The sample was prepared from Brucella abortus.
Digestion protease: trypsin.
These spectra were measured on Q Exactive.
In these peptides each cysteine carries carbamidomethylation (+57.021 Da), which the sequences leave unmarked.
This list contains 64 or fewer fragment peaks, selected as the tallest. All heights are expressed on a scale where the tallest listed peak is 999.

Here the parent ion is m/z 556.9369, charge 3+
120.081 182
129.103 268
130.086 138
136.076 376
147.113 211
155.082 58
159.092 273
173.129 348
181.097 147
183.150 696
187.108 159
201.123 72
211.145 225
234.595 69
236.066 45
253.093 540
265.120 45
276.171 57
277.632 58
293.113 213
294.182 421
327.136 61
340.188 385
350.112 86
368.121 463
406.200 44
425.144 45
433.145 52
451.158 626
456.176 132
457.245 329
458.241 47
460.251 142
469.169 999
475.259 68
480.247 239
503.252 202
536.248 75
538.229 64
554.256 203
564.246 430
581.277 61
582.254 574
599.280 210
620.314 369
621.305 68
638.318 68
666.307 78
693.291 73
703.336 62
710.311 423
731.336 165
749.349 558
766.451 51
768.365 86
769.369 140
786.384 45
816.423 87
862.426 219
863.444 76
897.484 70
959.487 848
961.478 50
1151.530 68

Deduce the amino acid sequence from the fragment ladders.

Converting the precursor at m/z 556.9369 (3+) to neutral mass gives 1667.789 Da.

y series (read from the C-terminus; start 19.018, water plus a proton):
y1 147.113: +128.095 = K
y2 294.182: +147.069 = F
y3 457.245: +163.063 = Y
y4 620.314: +163.069 = Y
y5 749.349: +129.035 = E
y7 959.487: +210.138 = a gap consistent with L/I + P
What is left from the last y ion to MH+: 709.31 = an unassigned stretch

b series, read from the N-terminus, starting from a proton (1.007):
b2 253.093: +252.086 = a gap consistent with D + H
b3 368.121: +115.028 = D
b4 469.169: +101.048 = T
b5 582.254: +113.085 = L/I
b6 710.311: +128.057 = Q

Putting the steps together: {252.086}DTLQ{210.138}EYYFK. This is not a full sequence. Any L could be I.

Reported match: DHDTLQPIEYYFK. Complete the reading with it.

The gap of 252.086 is DH, calculated 252.086.
The gap of 210.138 is PI, calculated 210.137.
Peptide mass: 1667.783 Da (calculated).

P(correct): 0.99
Explained peaks:
120.081 immonium F
129.103 y1-H2O
130.086 y1-NH3
136.076 immonium Y
147.113 y1
183.150 internal-PI-CO
211.145 internal-PI
253.093 b2
265.120 internal-EY-CO
276.171 y2-H2O
293.113 internal-EY
294.182 y2
327.136 internal-YY
340.188 internal-PIE
350.112 b3-H2O
368.121 b3
406.200 internal-IEY
451.158 b4-H2O
456.176 internal-EYY
457.245 y3
469.169 b4
480.247 y7++
503.252 internal-PIEY
554.256 a5
564.246 b5-H2O
582.254 b5
620.314 y4
693.291 b6-NH3
710.311 b6
731.336 y5-H2O
749.349 y5
959.487 y7